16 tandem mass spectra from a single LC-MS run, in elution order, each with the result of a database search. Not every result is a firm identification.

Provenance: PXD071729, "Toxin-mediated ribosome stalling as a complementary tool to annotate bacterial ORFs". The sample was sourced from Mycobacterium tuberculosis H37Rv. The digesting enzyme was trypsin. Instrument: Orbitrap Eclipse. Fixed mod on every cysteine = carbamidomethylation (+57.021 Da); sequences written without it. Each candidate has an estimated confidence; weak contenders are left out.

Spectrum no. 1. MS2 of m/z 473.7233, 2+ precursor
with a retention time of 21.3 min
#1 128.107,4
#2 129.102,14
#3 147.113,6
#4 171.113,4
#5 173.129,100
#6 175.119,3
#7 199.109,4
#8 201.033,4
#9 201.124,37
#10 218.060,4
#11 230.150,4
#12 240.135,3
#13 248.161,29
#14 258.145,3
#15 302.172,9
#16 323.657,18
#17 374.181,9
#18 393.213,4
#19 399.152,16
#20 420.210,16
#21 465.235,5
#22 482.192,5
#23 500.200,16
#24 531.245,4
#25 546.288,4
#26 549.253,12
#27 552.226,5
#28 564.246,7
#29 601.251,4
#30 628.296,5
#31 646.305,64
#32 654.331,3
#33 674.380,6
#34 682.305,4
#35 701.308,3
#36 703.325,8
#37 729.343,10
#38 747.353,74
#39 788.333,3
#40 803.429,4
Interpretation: YEVAHDGR (prob. 90%)
Formula: C40H59N13O14
Precursor mass error: +1.7 ppm
Protein match: Possible exported protein (Rv1761c, O06796)
What each peak is: 654.331 is y(6), 175.119 is y(1)
Probable second peptide in the scan: TVTPEGDTK, 2+, precursor 474.24. Ions: 147.113 is y(1), 201.124 is b(2), 248.161 is y(2), 302.172 is b(3), 420.210 is y(4), 549.253 is y(5), 646.305 is y(6), 747.353 is y(7)

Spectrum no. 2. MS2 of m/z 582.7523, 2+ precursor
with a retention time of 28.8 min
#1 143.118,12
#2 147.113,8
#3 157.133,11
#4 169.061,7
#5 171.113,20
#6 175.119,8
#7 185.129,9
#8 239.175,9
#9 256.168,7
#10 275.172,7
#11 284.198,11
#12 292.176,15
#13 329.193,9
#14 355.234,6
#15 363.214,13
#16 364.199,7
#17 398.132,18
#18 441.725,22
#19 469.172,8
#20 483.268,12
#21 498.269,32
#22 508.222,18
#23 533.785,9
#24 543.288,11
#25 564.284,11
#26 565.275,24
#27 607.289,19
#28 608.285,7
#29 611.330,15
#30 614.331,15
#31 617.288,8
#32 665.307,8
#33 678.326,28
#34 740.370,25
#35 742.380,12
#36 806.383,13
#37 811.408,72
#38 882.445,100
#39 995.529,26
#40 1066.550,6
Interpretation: EGGDGAAVDAM(+15.99)R (prob. 90%)
Formula: C44H73N15O20S
Precursor mass error: +2.0 ppm
Protein match: Fructose-1,6-bisphosphatase class 2 (glpX, P9WN21)
What each peak is: 678.326 is y(6), 607.289 is y(5), 508.222 is y(4), 398.132 is b(5)-18, 614.331 is y(6)-64, 806.383 is y(8), 543.288 is y(5)-64, 329.193 is y(3)-64, 469.172 is b(6)-18, 175.119 is y(1), 169.061 is b(2)-18
Probable second peptide in the scan: VAIAAEQAHGAK, 2+, precursor 583.32. Ions: 147.113 is y(1), 171.113 is b(2), 275.172 is y(3), 284.198 is b(3), 355.234 is b(4), 483.268 is y(5), 611.330 is y(6), 740.370 is y(7), 811.408 is y(8), 882.445 is y(9), 995.529 is y(10)

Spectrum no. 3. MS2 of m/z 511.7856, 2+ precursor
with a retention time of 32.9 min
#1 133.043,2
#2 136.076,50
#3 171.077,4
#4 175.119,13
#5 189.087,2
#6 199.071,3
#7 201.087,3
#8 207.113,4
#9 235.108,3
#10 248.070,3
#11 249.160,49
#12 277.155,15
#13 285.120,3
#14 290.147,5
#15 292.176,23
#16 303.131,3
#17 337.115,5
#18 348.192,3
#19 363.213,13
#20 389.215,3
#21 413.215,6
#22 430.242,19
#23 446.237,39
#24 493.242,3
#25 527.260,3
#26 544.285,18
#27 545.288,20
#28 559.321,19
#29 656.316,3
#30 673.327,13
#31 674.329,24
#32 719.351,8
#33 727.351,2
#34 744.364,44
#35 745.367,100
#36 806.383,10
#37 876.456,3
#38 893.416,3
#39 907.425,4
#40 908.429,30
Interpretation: none found

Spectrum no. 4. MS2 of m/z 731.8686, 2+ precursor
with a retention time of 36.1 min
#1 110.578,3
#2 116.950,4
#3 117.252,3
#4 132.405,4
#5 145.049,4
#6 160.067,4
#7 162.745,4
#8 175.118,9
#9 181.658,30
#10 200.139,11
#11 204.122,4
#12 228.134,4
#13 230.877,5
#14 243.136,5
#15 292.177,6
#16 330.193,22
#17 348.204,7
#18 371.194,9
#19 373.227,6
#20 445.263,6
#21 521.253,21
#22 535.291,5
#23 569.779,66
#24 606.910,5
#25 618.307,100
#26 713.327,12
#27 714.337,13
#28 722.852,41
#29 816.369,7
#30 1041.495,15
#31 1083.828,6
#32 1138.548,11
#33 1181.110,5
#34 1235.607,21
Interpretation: QVPPPQGDAEAPTR (prob. 90%)
Formula: C62H99N19O22
Precursor mass error: +1.0 ppm
Protein match: Elongation factor 4 (lepA, P9WK97)
What each peak is: 618.307 is y(12)^2, 569.779 is y(11)^2, 722.852 is precursor-18^2, 1235.607 is y(12), 521.253 is y(10)^2, 1041.495 is y(10), 200.139 is a(2), 1138.548 is y(11), 175.118 is y(1), 816.369 is y(8), 228.134 is b(2)

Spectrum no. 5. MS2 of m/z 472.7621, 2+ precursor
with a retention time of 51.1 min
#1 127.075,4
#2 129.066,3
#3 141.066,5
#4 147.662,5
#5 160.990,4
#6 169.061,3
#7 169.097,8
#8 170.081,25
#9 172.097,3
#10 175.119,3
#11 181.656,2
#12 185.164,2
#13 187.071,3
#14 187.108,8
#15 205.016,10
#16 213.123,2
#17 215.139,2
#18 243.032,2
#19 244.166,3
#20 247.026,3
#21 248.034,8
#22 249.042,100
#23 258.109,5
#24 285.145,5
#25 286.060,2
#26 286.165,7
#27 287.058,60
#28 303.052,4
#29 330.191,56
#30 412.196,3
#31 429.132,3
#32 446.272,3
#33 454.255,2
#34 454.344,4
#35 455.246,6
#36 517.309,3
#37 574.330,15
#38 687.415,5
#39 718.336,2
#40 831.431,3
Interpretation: AGELGAALSR (prob. 90%)
Formula: C39H69N13O14
Precursor mass error: +1.0 ppm
Protein match: Uncharacterized protein Rv2913c (Rv2913c, P9WJH9)
What each peak is: 574.330 is y(6), 687.415 is y(7), 258.109 is b(3), 517.309 is y(5), 446.272 is y(4), 129.066 is b(2), 175.119 is y(1)

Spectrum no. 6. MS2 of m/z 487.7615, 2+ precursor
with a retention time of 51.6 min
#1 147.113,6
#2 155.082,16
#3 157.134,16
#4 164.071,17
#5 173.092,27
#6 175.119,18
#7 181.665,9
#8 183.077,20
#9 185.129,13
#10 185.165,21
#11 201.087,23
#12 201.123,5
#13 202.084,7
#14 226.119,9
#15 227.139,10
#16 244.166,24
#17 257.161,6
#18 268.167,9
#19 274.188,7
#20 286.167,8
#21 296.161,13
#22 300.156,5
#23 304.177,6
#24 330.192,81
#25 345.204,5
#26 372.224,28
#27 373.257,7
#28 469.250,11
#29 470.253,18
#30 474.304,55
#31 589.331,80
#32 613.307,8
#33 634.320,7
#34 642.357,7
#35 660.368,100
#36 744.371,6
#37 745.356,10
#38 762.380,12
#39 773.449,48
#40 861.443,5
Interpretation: SNSDITLPK (prob. 90%)
Formula: C41H71N11O16
Precursor mass error: +0.4 ppm
Protein match: Sensor-type histidine kinase PrrB (prrB, P9WGK7)
What each peak is: 773.449 is y(7), 244.166 is y(2), 227.139 is y(2)-17, 202.084 is b(2), 147.113 is y(1)
Probable second peptide in the scan: EALADTVVR, 2+, precursor 487.27. Ions: 175.119 is y(1), 201.087 is b(2), 274.188 is y(2), 373.257 is y(3), 474.304 is y(4), 589.331 is y(5), 660.368 is y(6)

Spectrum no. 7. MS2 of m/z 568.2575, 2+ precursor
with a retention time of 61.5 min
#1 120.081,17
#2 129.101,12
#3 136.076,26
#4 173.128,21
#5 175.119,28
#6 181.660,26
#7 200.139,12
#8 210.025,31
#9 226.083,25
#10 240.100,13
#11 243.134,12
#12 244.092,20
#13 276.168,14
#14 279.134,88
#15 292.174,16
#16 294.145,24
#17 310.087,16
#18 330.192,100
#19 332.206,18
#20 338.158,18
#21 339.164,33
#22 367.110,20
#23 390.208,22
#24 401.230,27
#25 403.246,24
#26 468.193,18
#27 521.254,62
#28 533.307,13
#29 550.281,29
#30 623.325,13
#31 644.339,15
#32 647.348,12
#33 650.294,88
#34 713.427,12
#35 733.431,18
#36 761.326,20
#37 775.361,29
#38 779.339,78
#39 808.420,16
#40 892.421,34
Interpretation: ENLEEMNTR (prob. 99%)
Formula: C44H74N14O19S
Precursor mass error: +2.6 ppm
Protein match: Methionine synthase (metH, O33259)
What each peak is: 650.294 is y(5), 779.339 is y(6), 521.254 is y(4), 892.421 is y(7), 339.164 is b(3)-18, 175.119 is y(1), 226.083 is b(2)-18, 390.208 is y(3), 244.092 is b(2), 761.326 is y(6)-18, 276.168 is y(2)

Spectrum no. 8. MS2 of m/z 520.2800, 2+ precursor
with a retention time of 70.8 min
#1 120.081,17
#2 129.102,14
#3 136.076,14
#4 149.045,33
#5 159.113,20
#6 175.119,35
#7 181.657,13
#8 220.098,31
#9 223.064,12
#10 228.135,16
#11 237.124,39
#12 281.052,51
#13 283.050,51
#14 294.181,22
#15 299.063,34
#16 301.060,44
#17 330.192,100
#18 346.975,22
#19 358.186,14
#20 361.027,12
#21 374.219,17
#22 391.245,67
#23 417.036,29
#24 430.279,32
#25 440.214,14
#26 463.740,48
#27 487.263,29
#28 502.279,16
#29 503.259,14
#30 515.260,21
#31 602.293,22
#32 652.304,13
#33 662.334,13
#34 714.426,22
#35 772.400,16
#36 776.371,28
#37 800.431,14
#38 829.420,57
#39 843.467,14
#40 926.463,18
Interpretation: LPGGIDSPQR (prob. 99%)
Formula: C44H74N14O15
Precursor mass error: -0.3 ppm
Protein match: Mycolipanoate synthase (msl3, A0A089QRB9)
What each peak is: 829.420 is y(8), 463.740 is y(9)^2, 175.119 is y(1), 487.263 is y(4), 602.293 is y(5), 926.463 is y(9), 228.135 is internal GGI, 772.400 is y(7), 358.186 is y(6)^2, 440.214 is internal PGGID

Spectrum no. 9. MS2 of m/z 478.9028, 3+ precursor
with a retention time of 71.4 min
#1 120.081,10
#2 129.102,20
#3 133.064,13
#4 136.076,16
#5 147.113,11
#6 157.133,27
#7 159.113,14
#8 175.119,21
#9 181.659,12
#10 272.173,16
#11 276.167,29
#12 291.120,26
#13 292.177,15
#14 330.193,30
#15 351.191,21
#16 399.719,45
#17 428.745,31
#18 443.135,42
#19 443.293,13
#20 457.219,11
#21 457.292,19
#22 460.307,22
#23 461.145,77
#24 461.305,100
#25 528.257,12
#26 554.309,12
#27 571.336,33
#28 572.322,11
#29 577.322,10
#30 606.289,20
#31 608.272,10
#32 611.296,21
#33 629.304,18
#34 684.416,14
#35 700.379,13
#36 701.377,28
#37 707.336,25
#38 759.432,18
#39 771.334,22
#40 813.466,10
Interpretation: RGGGEATVTGSADTR (prob. 99%)
Formula: C55H95N21O24
Precursor mass error: +0.5 ppm
Protein match: Uncharacterized protein Rv2715 (Rv2715, P9WNH3)
What each peak is: 276.167 is y(2), 707.336 is y(7), 175.119 is y(1), 611.296 is y(13)^2, 606.289 is y(6), 629.304 is b(7), 528.257 is b(6), 457.219 is b(5)
Probable second peptide in the scan: CGSCSAEINGKPR, 3+, precursor 479.22. Ions: 272.173 is y(2), 457.292 is y(4), 571.336 is y(5), 684.416 is y(6), 813.466 is y(7)

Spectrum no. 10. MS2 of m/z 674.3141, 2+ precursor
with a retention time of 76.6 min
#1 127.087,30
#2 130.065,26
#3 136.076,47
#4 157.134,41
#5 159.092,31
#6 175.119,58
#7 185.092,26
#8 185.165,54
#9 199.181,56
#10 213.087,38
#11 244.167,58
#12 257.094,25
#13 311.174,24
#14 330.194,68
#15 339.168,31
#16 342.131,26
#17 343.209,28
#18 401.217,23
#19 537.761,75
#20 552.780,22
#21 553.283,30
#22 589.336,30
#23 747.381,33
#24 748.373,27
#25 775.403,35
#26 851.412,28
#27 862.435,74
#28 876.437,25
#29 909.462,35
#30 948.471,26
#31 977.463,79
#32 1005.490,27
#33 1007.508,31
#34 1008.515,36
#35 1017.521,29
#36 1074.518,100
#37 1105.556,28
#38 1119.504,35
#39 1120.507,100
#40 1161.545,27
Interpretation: WSPDSGETIAER (prob. 99%)
Formula: C57H86N16O22
Precursor mass error: +2.5 ppm
Protein match: Polyketide synthase Pks13 (pks13, I6X8D2)
What each peak is: 1074.518 is y(10), 977.463 is y(9), 537.761 is y(10)^2, 862.435 is y(8), 175.119 is y(1), 775.403 is y(7), 159.092 is immonium W, 589.336 is y(5), 1161.545 is y(11)

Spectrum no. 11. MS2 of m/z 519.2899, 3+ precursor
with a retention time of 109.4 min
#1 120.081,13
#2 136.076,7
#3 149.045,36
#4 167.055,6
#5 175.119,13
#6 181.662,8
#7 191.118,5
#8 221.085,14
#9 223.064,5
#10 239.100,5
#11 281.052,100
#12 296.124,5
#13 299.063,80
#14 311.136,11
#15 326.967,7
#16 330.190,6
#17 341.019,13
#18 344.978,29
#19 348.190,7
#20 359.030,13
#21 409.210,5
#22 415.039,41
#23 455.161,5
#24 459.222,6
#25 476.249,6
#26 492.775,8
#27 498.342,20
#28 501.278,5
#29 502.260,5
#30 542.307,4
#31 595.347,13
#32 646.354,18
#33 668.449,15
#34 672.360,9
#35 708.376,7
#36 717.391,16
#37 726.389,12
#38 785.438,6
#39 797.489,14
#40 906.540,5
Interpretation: TPPTVVMLAGLQGSGK (prob. 90%)
Formula: C68H118N18O21S
Precursor mass error: +2.5 ppm
Protein match: Signal recognition particle protein (ffh, P9WGD7)
What each peak is: 646.354 is y(7), 717.391 is y(8), 595.347 is b(6), 726.389 is b(7), 348.190 is y(4), 708.376 is b(7)-18, 459.222 is y(5)-17, 476.249 is y(5)

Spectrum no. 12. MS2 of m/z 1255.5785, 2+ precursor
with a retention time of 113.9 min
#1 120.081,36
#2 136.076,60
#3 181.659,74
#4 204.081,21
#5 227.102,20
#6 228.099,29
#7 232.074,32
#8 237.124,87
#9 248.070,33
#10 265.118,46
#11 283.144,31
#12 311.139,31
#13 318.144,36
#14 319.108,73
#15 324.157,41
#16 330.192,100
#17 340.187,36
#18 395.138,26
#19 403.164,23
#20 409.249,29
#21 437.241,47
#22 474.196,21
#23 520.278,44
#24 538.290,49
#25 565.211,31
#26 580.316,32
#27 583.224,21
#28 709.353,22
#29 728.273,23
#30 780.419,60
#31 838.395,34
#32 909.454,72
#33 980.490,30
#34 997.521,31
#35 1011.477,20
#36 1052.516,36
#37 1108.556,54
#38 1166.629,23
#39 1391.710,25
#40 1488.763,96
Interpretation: TYSCAYFEPPELTLEEAQYAK (prob. 90%)
Formula: C114H164N24O38S
Precursor mass error: +2.6 ppm
Protein match: Hydroxymycolate synthase MmaA4 (mmaA4, Q79FX8)
What each peak is: 1488.763 is y(13), 237.124 is a(2), 319.108 is internal SCA, 136.076 is immonium Y, 538.290 is internal PPELT, 437.241 is internal PPEL, 265.118 is b(2), 324.157 is a(3), 1052.516 is y(9), 120.081 is immonium F, 340.187 is internal PEL, 838.395 is y(7), 580.316 is y(5), 565.211 is b(5)-18, 395.138 is internal CAY, 1391.710 is y(12), 728.273 is b(6)-18, 709.353 is y(6), 583.224 is b(5)

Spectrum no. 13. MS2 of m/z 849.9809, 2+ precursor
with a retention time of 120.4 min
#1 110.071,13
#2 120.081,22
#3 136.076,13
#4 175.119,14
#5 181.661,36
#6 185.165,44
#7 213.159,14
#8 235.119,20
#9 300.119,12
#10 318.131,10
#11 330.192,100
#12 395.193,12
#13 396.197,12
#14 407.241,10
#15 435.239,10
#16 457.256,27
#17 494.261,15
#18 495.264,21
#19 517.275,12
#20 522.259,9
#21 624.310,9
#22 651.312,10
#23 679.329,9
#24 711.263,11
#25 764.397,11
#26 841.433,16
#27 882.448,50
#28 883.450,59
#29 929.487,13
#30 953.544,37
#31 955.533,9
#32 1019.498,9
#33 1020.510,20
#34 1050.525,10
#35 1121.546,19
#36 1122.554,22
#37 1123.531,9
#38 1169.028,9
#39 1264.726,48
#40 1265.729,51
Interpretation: ISPHPTIPLAPTVAER (prob. 60%) or other (prob. 40%)
What each peak is: 1265.729 is y(12) 13C, 1264.726 is y(12), 953.544 is y(9), 175.119 is y(1), 110.071 is immonium H, 435.239 is b(4), 407.241 is a(4)

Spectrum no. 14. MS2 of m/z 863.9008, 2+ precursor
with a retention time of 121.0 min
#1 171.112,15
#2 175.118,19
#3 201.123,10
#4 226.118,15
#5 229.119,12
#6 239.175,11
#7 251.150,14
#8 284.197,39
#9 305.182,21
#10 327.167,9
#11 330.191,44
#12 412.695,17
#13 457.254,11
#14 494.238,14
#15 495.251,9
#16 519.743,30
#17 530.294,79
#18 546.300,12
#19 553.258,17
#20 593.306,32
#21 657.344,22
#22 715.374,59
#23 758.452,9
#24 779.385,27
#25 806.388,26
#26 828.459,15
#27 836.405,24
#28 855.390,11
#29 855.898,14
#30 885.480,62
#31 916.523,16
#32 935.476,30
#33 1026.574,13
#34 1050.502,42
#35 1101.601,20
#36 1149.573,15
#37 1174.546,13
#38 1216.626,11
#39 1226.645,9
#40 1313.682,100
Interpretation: DLMTLDVDRDCFAR (prob. 90%)
Formula: C71H115N21O25S2
Precursor mass error: +3.2 ppm
Protein match: Indole-3-glycerol phosphate synthase (trpC, P9WFX7)
What each peak is: 519.743 is y(8)^2, 806.388 is y(13)^2, 175.118 is y(1), 553.258 is y(4), 855.898 is precursor-17^2 13C, 1174.546 is b(10), 229.119 is b(2), 855.390 is precursor-17^2, 201.123 is a(2)
Probable second peptide in the scan: HLQDVWGVDVSGAGGNIGIGGAPQTGK, 3+, precursor 864.11. Ions: 251.150 is b(2), 305.182 is y(3), 494.238 is b(4), 530.294 is y(5), 593.306 is b(5), 715.374 is y(8), 779.385 is b(6), 828.459 is y(9), 836.405 is b(7), 885.480 is y(10), 935.476 is b(8), 1050.502 is b(9), 1149.573 is b(10), 1226.645 is y(14)

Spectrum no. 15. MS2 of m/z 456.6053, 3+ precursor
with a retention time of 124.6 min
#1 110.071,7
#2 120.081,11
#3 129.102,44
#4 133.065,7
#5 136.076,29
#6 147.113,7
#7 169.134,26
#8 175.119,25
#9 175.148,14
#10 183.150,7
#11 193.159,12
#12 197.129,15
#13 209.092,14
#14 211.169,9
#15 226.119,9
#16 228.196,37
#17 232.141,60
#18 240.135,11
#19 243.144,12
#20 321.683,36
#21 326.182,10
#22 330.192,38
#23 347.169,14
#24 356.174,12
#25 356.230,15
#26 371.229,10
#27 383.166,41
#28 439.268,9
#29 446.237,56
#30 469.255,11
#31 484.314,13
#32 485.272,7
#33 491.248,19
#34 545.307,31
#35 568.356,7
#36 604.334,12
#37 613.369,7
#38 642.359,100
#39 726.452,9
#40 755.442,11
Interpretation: NKIEKLPVVDGR (prob. 99%)
Formula: C60H106N18O18
Precursor mass error: +0.6 ppm
Protein match: Inosine-5'-monophosphate dehydrogenase (guaB, P9WKI7)
What each peak is: 642.359 is y(6), 232.141 is y(2), 446.237 is y(4), 321.683 is y(6)^2, 545.307 is y(5), 169.134 is internal PV-28, 175.119 is y(1), 197.129 is internal PV, 356.230 is b(3), 347.169 is y(3), 484.314 is internal IEKL, 243.144 is b(2), 755.442 is y(7), 371.229 is internal KIE, 226.119 is b(2)-17, 726.452 is b(6), 485.272 is b(4), 613.369 is b(5)

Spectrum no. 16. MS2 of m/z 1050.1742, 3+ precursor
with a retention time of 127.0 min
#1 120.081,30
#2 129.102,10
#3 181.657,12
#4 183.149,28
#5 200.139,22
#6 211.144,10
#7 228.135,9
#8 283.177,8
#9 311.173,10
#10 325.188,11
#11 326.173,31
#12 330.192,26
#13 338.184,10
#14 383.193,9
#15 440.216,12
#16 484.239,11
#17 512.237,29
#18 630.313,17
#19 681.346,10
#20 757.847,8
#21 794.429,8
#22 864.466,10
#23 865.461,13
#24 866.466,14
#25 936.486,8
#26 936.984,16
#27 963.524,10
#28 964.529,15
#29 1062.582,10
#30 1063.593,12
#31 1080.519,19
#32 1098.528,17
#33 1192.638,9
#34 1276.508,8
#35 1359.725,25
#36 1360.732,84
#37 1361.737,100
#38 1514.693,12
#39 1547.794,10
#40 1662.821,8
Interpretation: DGFECGLTLGYADIKEGDVIESYELVQK (prob. 60%) or other (prob. 40%)
What each peak is: 120.081 is immonium F, 866.466 is y(7), 681.346 is y(12)-18^2, 129.102 is y(1)-18